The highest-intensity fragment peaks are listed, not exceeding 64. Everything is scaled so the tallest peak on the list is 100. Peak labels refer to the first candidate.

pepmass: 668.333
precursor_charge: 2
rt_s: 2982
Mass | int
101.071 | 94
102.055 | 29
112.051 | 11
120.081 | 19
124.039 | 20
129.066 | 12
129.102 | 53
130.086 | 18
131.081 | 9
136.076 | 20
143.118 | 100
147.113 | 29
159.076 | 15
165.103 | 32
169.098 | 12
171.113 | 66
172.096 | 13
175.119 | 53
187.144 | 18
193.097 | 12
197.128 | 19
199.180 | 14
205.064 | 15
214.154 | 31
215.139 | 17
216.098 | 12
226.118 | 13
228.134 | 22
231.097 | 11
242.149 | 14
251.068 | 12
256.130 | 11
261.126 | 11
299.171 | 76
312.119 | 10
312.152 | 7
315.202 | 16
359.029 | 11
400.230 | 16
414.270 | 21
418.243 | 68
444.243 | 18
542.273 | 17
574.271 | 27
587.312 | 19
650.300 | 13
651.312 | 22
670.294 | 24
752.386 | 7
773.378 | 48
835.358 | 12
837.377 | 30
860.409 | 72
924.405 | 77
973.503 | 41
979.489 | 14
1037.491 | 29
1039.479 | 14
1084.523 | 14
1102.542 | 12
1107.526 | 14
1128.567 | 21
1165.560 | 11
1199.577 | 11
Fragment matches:
y1+	175.119
y5+	651.312
y7+	837.377
y8+	924.405
y9+	1037.491
y10+	1165.560
b2+	171.113
b3+	299.171
y5-CH4SO+	587.312
y7-CH4SO+	773.378
y8-CH4SO+	860.409
y10-H2O++	574.271
a2+	143.118
immonium Q	101.071
immonium E	102.055
Best hit: AVQLSGETM[+15.9949]LDR - 99%
Chemical formula: C54H94N16O21S
Monoisotopic mass: 1334.6500 Da
Matched intensity: 46%
Cleavages seen: 6 of 11
Organism: Chlorella vulgaris

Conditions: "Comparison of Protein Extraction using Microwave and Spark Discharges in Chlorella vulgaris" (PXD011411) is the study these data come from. The specimen is from Chlorella vulgaris. The sample: material: whole cells; treatment: spark discharge; extract: pellet; time: directly processed. The proteins were cleaved with trypsin. Acquisition details: instrument Q Exactive, fragmentation HCD.